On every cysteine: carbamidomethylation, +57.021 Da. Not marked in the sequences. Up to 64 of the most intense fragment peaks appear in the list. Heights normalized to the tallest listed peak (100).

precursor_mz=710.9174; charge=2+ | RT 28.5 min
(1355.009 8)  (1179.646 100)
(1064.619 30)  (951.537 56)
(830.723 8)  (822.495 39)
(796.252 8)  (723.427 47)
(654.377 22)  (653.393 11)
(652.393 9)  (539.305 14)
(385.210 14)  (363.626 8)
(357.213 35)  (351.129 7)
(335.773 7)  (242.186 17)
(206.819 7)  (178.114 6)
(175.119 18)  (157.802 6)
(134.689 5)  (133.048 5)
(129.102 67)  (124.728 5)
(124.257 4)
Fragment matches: y10 1179.646; y8 951.537; y6 723.427; y7 822.495; b3 357.213; y9 1064.619; y11^2+ 654.377; y1 175.119; b2 242.186; y4 539.305; y5 652.393
Best hit: IKDIEVAINLHR
Confidence: 0.99
Alternative assignments: none in contention
Bonds covered: 9 of 11
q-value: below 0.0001
From protein: Hypothetical lipoprotein (Fjoh_1874, A5FIR7)
Residues: 218-229
Species: Flavobacterium johnsoniae
Measured neutral mass: 1419.820 Da
Order not shown by the fragments: N9-H11

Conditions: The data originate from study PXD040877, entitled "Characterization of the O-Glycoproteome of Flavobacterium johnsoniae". The biological material was derived from Flavobacterium johnsoniae UW101. Sample conditions: strain: UW101; extract: SDS-PAGE gel bands, trypsin digest. enzyme=trypsin. What were the spectra measured on? Orbitrap Fusion Lumos.